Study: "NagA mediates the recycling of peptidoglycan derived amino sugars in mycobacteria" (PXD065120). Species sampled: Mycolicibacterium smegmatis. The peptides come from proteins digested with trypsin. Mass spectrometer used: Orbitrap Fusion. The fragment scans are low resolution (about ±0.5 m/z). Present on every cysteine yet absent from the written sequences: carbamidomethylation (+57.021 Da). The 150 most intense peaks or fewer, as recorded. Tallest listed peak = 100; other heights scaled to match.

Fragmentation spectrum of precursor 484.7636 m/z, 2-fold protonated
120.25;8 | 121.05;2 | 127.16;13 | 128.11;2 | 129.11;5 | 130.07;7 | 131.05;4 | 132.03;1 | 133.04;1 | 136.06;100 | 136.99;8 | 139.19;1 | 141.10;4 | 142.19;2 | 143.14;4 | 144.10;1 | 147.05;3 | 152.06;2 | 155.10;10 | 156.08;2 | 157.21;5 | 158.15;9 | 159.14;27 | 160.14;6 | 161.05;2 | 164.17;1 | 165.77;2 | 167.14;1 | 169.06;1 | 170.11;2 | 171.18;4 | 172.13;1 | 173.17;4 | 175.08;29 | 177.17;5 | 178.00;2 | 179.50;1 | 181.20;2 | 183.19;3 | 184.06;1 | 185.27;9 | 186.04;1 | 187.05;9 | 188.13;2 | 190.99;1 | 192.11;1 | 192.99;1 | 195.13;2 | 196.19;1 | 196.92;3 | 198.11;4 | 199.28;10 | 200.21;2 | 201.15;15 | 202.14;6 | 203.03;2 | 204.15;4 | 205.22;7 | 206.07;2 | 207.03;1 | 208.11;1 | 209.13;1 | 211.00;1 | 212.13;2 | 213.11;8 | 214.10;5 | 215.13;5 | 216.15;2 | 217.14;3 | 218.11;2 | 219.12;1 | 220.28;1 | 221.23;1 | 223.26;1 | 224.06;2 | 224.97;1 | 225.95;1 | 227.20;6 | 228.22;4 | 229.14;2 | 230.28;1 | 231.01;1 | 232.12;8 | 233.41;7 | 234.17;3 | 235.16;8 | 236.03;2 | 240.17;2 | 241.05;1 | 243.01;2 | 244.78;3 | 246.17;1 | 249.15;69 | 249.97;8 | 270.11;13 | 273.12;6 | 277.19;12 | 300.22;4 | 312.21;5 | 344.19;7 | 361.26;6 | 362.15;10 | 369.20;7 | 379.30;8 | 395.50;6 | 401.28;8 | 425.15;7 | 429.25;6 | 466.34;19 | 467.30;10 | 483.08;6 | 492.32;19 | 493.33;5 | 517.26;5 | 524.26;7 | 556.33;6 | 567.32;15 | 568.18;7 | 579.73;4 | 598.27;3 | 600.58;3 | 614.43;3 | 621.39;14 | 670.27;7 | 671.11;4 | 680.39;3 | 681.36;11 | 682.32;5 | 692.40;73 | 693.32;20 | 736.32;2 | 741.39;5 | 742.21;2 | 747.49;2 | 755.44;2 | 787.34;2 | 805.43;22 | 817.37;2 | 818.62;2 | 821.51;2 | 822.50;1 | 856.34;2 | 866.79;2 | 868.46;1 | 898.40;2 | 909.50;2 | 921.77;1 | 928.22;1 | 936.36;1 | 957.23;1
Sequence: YLAELGFR, 98%
Modified residues: none
Formula: C46H69N11O12
Monoisotopic mass: 967.5127 Da
Precursor mass error: -0.1 ppm
Backbone bonds with an ion: 6 of 7
Residues the ladder does not order: G6-F7
Fragment assignments: y1 175.08; y3 379.30; y4 492.32; y5 621.39; y6 692.40; y7 805.43; b2 277.19; y1-NH3 158.15; y3-H2O 361.26; y3-NH3 362.15; a2 249.15; immonium F 120.25; y4 isotope 493.33; y6 isotope 693.32